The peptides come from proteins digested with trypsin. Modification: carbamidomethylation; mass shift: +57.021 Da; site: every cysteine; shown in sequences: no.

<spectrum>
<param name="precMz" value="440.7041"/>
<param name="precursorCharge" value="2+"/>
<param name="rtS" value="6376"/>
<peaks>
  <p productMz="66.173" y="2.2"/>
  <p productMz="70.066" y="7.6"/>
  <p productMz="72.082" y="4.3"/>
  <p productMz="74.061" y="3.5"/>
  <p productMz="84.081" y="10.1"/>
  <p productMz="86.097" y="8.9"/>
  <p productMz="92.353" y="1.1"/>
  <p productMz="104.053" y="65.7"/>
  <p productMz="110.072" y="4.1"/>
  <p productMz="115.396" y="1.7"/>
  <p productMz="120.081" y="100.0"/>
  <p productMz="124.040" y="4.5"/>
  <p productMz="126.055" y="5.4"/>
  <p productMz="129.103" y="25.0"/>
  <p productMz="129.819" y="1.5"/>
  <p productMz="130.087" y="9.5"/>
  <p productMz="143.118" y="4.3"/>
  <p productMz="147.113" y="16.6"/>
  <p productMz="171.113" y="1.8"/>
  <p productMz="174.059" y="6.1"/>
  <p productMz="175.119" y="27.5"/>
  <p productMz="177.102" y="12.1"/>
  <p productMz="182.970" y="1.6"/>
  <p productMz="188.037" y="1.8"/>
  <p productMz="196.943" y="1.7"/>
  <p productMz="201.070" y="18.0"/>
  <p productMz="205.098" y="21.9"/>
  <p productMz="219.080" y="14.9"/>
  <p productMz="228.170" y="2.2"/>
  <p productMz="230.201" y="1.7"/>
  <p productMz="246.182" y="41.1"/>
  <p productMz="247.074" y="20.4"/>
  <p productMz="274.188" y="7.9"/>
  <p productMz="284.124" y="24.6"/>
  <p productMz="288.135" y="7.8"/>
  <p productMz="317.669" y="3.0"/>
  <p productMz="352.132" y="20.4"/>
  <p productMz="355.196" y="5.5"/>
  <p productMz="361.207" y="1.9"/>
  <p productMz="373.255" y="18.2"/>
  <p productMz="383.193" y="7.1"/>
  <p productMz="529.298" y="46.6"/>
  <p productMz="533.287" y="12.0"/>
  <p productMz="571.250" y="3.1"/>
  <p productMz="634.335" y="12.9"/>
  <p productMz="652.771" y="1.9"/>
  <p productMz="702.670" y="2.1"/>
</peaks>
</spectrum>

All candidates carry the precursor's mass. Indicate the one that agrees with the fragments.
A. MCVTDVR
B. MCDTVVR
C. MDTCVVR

Candidate C, MDTCVVR.

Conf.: high, 98%
Peak identities:
- imm. M, 104.05
- y1, 175.12
- b2, 247.07
- y3, 373.26
- a2, 219.08
- y5, 634.34
- y4, 533.29
- y2, 274.19
- imm. V, 72.08
- imm. T, 74.06
- y5²⁺, 317.67